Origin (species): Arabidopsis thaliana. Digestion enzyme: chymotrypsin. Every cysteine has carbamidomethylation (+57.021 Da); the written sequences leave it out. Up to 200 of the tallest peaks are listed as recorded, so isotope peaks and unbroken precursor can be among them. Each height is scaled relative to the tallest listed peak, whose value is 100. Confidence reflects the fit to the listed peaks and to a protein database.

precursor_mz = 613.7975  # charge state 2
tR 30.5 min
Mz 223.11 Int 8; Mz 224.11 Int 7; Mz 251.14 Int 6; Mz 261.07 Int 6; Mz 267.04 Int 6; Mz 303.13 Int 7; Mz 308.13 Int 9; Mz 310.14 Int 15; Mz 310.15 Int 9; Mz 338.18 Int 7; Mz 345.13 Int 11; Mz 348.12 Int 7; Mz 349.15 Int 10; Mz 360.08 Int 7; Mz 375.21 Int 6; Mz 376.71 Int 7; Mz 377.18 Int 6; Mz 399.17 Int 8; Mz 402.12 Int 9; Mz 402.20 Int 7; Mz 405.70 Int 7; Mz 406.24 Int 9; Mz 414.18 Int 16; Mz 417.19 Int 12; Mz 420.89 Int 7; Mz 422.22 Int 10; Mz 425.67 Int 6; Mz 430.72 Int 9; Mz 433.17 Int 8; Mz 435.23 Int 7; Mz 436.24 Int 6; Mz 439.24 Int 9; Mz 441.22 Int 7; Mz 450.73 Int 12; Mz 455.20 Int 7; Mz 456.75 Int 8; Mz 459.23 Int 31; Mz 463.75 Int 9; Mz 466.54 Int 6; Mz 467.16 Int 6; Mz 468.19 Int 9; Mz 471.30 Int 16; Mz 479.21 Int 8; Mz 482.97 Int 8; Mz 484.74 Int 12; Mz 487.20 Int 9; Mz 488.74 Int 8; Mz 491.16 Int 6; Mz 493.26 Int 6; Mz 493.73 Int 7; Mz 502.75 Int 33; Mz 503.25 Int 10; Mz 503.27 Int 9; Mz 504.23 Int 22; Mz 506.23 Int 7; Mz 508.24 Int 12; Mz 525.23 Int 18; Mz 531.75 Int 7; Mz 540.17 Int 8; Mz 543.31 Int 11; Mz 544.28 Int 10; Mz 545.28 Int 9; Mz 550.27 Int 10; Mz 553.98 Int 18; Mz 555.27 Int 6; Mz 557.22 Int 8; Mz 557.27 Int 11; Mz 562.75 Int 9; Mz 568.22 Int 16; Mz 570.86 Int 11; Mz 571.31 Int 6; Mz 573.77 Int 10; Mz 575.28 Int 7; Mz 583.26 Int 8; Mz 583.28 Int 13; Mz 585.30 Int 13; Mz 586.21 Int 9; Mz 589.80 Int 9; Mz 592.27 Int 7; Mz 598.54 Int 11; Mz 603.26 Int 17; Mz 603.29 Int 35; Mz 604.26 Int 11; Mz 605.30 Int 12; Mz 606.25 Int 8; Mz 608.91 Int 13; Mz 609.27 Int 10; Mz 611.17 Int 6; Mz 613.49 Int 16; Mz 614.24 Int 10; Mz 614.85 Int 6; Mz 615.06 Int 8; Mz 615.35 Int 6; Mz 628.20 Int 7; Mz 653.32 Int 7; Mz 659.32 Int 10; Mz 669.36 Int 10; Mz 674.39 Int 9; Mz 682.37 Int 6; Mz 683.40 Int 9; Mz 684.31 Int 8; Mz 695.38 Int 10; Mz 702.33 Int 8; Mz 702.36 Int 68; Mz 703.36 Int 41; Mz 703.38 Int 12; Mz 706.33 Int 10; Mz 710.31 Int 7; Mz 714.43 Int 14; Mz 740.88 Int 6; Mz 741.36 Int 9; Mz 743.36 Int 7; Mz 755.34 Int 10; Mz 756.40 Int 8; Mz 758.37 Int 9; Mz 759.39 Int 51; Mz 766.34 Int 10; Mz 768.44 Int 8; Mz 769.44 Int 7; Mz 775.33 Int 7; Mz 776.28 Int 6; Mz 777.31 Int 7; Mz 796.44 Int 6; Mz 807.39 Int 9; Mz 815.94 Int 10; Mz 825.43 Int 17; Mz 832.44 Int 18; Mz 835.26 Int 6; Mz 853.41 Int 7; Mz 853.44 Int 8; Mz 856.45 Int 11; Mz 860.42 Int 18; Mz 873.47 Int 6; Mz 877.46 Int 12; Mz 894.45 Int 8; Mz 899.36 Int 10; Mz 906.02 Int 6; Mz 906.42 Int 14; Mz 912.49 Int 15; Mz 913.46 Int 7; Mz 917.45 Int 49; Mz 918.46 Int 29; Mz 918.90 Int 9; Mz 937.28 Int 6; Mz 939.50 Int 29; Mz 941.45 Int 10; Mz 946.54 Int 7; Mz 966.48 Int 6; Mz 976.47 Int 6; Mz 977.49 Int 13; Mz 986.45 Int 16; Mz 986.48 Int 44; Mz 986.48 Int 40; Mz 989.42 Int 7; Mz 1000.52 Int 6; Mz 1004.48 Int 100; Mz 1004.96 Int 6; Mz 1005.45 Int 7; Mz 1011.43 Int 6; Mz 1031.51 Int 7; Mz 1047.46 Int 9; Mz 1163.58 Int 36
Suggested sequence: M[Oxidation]AERVVGTGSFG [99%]
Modifications: oxidation on M1
Elemental formula: C51H83N15O18S
Calculated monoisotopic mass: 1225.5761 Da
Precursor mass error: +3.5 ppm
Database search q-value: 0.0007
Neutral mass: 1225.580 Da
Cleavage: one end was not made by the enzyme
Order not shown by the fragments: M1-E3, F11-G12
Assigned peaks:
y2 +FG	223.11
y3 +S	310.14
y6 +GTG	525.23
b3 +M[Oxidation]AE	348.12
b4 +R	504.23
b5 +V	603.29
b6 +V	702.36
b7 +G	759.39
b8 +T	860.42
b8 2+	430.72
b9 +G	917.45
b9 2+	459.23
b10 +S	1004.48
b10 2+	502.75
y4-H2O	349.15
b4-NH3	487.20
b7-CH4SO	695.38
b7-H2O	741.36
b10-H2O	986.48
a8	832.44
b10 2+ 13C	503.25
b6 13C	703.36
b9 13C	918.46